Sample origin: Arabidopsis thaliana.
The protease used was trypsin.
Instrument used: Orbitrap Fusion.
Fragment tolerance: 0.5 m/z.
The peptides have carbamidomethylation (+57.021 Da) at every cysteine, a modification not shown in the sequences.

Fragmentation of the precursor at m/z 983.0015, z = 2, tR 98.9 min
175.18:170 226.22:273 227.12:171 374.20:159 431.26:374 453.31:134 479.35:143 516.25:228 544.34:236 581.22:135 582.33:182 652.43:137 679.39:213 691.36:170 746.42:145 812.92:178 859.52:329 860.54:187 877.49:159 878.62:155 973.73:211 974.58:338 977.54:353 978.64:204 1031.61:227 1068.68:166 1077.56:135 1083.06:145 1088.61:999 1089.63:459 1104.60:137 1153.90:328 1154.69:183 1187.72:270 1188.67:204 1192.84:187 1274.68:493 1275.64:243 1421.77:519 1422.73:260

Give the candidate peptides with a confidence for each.
GPFEIFSVGGDLSEANVVK
How sure: near certain

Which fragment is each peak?
m/z 431.26: b4
m/z 516.25: a5 or y10(2+)
m/z 544.34: b5
m/z 691.36: b6
m/z 746.42: y7
m/z 859.52: y8
m/z 860.54: y8 13C
m/z 877.49: b8
m/z 974.58: y9
m/z 1031.61: y10
m/z 1088.61: y11
m/z 1089.63: y11 13C
m/z 1187.72: y12
m/z 1188.67: y12 13C
m/z 1274.68: y13
m/z 1275.64: y13 13C
m/z 1421.77: y14
m/z 1422.73: y14 13C

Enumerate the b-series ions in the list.
b4, b5, b6 and b8.

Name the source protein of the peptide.
Transducin/WD40 repeat-like superfamily protein (C24_LOCUS26782, A0A5S9YHG6), residues 257 to 275; it is shared, with other genes numbering 6.